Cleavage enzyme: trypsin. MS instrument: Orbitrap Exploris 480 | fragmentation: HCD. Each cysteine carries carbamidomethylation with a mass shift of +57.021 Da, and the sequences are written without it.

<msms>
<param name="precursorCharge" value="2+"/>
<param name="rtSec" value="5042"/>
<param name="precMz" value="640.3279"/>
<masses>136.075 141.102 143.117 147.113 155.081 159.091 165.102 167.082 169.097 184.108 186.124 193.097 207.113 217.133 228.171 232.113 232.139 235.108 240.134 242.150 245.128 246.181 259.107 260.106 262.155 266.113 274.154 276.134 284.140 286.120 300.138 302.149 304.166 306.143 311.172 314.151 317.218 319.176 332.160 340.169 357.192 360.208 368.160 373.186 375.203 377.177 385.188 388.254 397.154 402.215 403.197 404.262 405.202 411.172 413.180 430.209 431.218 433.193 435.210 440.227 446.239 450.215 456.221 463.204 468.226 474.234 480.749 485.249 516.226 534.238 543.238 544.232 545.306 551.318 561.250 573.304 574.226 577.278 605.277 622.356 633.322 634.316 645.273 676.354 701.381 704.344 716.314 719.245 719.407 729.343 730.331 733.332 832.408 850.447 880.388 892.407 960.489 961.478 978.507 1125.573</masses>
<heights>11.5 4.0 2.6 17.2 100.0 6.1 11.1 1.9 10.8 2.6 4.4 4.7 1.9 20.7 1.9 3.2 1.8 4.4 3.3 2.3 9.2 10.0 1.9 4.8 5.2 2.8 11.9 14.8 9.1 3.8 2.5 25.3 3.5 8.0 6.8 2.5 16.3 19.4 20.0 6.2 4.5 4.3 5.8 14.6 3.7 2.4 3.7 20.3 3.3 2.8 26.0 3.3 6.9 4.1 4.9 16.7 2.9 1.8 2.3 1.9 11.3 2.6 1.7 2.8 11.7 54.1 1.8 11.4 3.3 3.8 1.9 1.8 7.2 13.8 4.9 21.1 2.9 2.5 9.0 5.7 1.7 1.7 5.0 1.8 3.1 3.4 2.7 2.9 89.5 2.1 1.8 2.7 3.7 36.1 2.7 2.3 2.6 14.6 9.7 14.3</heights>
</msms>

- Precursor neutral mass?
  1278.641 Da, the result of (m/z minus 1.00728) times 2.

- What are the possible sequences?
  GPFQMPAYAAVK
Match probability: 99%
Also possible: -

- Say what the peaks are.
  136.075 imm Y; 141.102 internal PA-CO; 147.113 y1; 155.081 b2; 169.097 internal PA; 207.113 internal AY-CO; 217.133 internal PF-CO; 228.171 y2-H2O; 232.113 internal QM-CO; 235.108 internal AY; 242.150 internal AAV; 245.128 internal PF; 246.181 y2; 260.106 internal QM; 274.154 a3; 276.134 internal FQ; 284.140 b3-H2O; 300.138 internal MPA; 302.149 b3; 306.143 internal AYA; 317.218 y3; 332.160 internal PAY; 360.208 y7^2+; 373.186 internal PFQ; 388.254 y4; 402.215 a4; 403.197 internal PAYA; 413.180 b4-NH3; 430.209 b4; 463.204 internal MPAY; 474.234 internal PAYAA; 543.238 b5-H2O; 551.318 y5; 561.250 b5; 573.304 internal PAYAAV; 622.356 y6; 719.407 y7; 729.343 b7; 850.447 y8; 892.407 b8; 961.478 y9-NH3; 978.507 y9; 1125.573 y10